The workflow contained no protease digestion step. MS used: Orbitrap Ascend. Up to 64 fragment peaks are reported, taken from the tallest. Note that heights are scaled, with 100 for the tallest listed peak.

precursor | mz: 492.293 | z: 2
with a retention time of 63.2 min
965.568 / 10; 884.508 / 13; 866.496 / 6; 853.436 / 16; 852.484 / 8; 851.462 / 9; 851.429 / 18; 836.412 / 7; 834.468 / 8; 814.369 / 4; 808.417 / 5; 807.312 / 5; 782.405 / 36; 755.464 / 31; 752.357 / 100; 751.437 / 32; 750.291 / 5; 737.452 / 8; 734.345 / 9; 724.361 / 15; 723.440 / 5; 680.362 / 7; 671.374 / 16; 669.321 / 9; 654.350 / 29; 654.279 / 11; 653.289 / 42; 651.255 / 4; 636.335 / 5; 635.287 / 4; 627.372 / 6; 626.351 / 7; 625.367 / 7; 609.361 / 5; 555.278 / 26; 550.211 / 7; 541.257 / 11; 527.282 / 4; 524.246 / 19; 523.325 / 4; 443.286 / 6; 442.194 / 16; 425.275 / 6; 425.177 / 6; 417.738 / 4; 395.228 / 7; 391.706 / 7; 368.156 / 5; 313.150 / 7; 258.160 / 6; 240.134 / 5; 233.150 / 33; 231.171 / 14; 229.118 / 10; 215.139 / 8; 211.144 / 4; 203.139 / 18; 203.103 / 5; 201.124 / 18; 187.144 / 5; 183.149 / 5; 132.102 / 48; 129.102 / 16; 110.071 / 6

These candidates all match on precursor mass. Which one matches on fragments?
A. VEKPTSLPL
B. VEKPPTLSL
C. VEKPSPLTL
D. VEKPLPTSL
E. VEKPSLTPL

C

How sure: 0.99
Peak assignments:
ion	m/z
y1	132.102
y2	233.150
b7	751.437
y7	755.464
a2	201.124
y8	884.508
b2	229.118
b8	852.484
y7-H2O	737.452
y2-H2O	215.139
b8-H2O	834.468
internal-PSPL	395.228
y8-H2O	866.496
y6	627.372
y4-H2O	425.275
y4	443.286
y6-H2O	609.361
a7	723.440
b8-H2O++	417.738